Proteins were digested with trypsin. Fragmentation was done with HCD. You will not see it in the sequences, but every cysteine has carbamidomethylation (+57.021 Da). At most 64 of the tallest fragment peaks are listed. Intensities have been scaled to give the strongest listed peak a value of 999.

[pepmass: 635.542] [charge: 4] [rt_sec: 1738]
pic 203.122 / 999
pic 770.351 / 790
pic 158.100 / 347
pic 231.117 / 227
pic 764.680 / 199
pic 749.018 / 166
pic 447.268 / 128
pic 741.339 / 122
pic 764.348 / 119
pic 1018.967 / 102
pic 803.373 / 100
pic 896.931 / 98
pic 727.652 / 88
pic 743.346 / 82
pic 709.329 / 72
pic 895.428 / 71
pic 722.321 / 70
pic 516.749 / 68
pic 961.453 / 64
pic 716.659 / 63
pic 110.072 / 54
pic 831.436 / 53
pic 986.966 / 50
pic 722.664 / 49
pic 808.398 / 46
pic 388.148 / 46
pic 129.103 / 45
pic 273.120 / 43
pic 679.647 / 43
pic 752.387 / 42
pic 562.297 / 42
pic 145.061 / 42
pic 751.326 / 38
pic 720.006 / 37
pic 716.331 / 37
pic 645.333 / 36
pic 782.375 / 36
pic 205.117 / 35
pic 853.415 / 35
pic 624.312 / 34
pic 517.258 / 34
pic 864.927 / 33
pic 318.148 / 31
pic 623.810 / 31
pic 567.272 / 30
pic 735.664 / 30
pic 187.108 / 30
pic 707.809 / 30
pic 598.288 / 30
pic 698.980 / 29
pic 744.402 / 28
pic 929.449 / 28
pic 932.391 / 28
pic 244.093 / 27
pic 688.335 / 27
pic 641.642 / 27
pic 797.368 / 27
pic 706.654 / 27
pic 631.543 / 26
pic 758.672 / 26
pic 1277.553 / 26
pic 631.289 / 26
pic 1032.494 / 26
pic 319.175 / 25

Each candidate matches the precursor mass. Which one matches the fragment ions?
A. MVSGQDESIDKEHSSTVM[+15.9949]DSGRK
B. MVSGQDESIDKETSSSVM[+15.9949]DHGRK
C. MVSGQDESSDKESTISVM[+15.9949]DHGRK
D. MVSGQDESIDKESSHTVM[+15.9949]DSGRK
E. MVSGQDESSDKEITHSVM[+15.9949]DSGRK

E, peptide MVSGQDESSDKEITHSVM[+15.9949]DSGRK. How many b and y ions does each candidate match? 16 for A, 14 for B, 15 for C, 17 for D and 22 for E.

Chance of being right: 0.99
Explained peaks:
- 110.072: imm(H)
- 129.103: y1-H2O
- 145.061: internal-SG
- 187.108: internal-VS
- 203.122: a2
- 231.117: b2
- 244.093: internal-QD
- 273.120: internal-SGQ
- 318.148: b3
- 388.148: internal-SGQD
- 447.268: y4
- 516.749: y9(2+)
- 562.297: y5
- 567.272: y10(2+)
- 598.288: y16(3+)
- 623.810: y11(2+)
- 624.312: y11(2+) iso1
- 631.289: precursor-NH3(4+)
- 631.543: precursor-NH3(4+) iso1
- 645.333: y6-CH4SO
- 679.647: y18(3+)
- 688.335: y12(2+)
- 709.329: y6
- 741.339: y20(3+)
- 744.402: y7-CH4SO
- 752.387: y13(2+)
- 770.351: y21(3+)
- 803.373: y22(3+)
- 808.398: y7
- 831.436: y8-CH4SO
- 853.415: y15(2+)
- 864.927: y16-CH4SO(2+)
- 895.428: y8
- 896.931: y16(2+)
- 929.449: y17-CH4SO(2+)
- 961.453: y17(2+)
- 986.966: y18-CH4SO(2+)
- 1018.967: y18(2+)
- 1032.494: y9